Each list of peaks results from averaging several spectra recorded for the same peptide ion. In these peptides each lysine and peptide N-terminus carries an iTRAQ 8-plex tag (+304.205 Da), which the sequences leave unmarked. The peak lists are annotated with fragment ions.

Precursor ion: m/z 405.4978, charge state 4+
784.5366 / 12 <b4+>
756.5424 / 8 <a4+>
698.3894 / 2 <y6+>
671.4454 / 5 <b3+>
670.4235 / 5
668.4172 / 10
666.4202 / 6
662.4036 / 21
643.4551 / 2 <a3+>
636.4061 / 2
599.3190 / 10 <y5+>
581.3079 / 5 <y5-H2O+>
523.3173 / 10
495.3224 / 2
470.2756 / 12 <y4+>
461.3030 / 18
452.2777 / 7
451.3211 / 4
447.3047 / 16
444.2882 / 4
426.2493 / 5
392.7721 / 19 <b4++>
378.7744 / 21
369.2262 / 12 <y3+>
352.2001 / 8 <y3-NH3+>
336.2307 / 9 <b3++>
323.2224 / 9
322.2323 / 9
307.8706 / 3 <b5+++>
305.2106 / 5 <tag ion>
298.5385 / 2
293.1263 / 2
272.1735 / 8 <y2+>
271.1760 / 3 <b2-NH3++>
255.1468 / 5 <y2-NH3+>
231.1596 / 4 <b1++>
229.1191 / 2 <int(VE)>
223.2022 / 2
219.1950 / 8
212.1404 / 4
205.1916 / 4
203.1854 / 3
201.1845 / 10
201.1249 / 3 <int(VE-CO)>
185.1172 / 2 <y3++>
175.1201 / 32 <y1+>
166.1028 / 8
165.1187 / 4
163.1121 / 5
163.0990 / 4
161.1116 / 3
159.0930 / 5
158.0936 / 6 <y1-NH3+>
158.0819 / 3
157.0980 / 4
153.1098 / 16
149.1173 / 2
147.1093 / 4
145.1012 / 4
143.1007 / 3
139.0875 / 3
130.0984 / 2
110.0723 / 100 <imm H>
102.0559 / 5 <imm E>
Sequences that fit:
1. RPLLHVETPPR (confident, 99%)
PTMs: only the fixed ones
Chemical formula: C66[13C]7H123N22[15N]O18
Cleavages seen: 9 of 10
From protein: Shikimate kinase 1 (aroK, P0A6D7)
Species: Escherichia coli

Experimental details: Sample organism: Escherichia coli. How were the ions fragmented? By HCD.